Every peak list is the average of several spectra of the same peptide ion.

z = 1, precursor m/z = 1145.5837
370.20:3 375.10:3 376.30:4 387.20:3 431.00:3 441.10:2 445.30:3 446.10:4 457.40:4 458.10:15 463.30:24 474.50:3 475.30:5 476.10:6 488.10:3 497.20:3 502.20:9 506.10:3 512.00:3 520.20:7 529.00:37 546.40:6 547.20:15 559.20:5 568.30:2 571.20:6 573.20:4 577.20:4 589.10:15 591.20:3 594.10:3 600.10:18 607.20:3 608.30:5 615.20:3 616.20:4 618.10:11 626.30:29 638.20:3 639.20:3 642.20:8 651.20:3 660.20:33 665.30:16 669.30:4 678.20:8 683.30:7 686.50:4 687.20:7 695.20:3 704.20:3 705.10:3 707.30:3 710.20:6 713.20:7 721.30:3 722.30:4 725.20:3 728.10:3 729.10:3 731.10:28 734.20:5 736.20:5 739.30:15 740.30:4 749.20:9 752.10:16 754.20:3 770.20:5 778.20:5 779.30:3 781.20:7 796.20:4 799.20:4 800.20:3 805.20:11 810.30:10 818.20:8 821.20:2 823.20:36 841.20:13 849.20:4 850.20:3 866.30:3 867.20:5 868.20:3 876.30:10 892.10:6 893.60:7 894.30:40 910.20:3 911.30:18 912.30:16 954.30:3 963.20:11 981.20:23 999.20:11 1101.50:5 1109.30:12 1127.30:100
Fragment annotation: 463.30 (y5); 626.30 (y6 +Y); 739.30 (y7 +L); 810.30 (y8 +A); 911.30 (y9 +T); 841.20 (b8); 999.20 (b10 +AS); 502.20 (b5-H2O); 665.30 (b6-H2O); 752.10 (b7-H2O); 823.20 (b8-H2O); 894.30 (b9-H2O); 981.20 (b10-H2O); 1127.30 (prec-H2O); 740.30 (y7 isotope)
Proposed peptides:
  YATALYSAASK: 0.99
Chemical formula: C52H80N12O17; Theoretical neutral mass: 1144.5764 Da; Order taken from the database: Y1-A2, S7-A8, A9-S10

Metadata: The sample was obtained from Rattus norvegicus. Fragment ions were generated by CID. The fragment scans are low resolution (about ±0.5 m/z).